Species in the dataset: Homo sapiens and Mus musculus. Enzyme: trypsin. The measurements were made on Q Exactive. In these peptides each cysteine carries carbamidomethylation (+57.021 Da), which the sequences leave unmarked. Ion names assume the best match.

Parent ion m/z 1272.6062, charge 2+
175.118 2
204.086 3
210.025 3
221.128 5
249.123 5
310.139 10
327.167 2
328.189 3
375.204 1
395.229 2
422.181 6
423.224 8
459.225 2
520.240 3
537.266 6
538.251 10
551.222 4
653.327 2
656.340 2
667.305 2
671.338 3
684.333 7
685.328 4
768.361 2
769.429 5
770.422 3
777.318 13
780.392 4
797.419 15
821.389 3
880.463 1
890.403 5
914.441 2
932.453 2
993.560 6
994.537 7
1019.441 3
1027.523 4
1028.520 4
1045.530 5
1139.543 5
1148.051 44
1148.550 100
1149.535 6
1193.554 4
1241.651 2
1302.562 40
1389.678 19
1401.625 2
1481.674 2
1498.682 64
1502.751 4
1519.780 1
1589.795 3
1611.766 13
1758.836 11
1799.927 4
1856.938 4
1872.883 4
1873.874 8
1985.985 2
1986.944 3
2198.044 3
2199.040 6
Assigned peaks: 175.118: y1 +R | 422.181: y3 +CS | 551.222: y4 +E | 777.318: y6 +PE | 890.403: y7 +L | 1019.441: y8 +E | 1302.562: y11 +PGE | 1401.625: y12 +V | 1498.682: y13 +P | 1611.766: y14 +L | 1758.836: y15 +F | 1872.883: y16 +N | 2198.044: y19 +PDL | 1148.051: y20(2+) +P | 249.123: b2 +TF | 671.338: b6 | 932.453: b8 +NF | 1045.530: b9 +L | 1241.651: b11 +PV | 1139.543: y20-NH3(2+) | 653.327: b6-H2O | 768.361: b7-NH3 | 914.441: b8-H2O | 1027.523: b9-H2O | 221.128: a2 | 310.139: int PPD | 375.204: int LNF | 423.224: int PPDL | 537.266: int PPDLN | 684.333: int PPDLNF | 1028.520: b9-H2O isotope | 1148.550: y20(2+) isotope | 1873.874: y16 isotope | 2199.040: y19 isotope
First choice: TFPPDLNFLPVPGEELPEECSR picked at isotope +1 [0.90]
Formula: C114H171N27O37S
Calculated monoisotopic mass: 2542.2050 Da
Intensity explained: 75%
Cleavages seen: 14 of 21
Protein match: Clustered mitochondria protein homolog (Cluh, Q5SW19)
Position in protein: 569-590
Organism: Mus musculus
Measured neutral mass: 2543.198 Da (M+1 peak)